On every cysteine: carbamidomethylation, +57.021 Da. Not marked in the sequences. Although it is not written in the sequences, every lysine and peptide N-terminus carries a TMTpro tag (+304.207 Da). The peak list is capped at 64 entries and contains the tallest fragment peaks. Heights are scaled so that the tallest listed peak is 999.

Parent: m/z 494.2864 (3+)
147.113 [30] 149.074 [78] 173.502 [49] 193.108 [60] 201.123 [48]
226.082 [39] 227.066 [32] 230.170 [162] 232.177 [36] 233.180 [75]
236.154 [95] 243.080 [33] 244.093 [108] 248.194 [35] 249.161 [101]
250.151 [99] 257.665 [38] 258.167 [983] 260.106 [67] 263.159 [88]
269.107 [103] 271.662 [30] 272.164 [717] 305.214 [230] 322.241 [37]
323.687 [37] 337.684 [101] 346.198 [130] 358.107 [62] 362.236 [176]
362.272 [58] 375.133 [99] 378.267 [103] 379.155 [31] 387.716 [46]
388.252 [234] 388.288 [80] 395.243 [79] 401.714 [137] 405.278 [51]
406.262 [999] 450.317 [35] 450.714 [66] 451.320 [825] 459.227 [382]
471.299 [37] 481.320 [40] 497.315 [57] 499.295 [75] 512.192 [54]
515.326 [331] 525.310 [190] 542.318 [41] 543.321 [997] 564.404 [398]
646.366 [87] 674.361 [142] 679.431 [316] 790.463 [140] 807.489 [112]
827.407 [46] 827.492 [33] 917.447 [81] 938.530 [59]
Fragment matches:
ion	m/z
y1	451.320
y2	564.404
y3	679.431
y4	807.489
y5	938.530
b1	406.262
b2	543.321
b2²⁺	272.164
b3	674.361
b3²⁺	337.684
b4²⁺	401.714
b5	917.447
b5²⁺	459.227
y4-NH3	790.463
y4-H2O²⁺	395.243
b2-H2O	525.310
b2-H2O²⁺	263.159
b5-NH3²⁺	450.714
a1	378.267
a2	515.326
a3	646.366
int QD	244.093
int MQ	260.106
int HM	269.107
int MQD	375.133
int HMQD	512.192
intact tag	305.214
Proposed sequence: THMQDLK
Estimated confidence: very strong, 99%
Modifications: only the fixed ones
Elemental formula: C52[13C]14H111N13[15N]4O18S
Share of listed intensity explained: 68%
Bond coverage: 6 of 6
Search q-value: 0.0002
Neutral mass: 1479.837 Da

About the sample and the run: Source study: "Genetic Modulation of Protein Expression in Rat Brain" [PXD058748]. Sampled organism(s): Rattus norvegicus. Conditions of this sample: material: whole brain. The digesting enzyme was trypsin. Acquisition details: instrument Orbitrap Fusion, fragmentation HCD.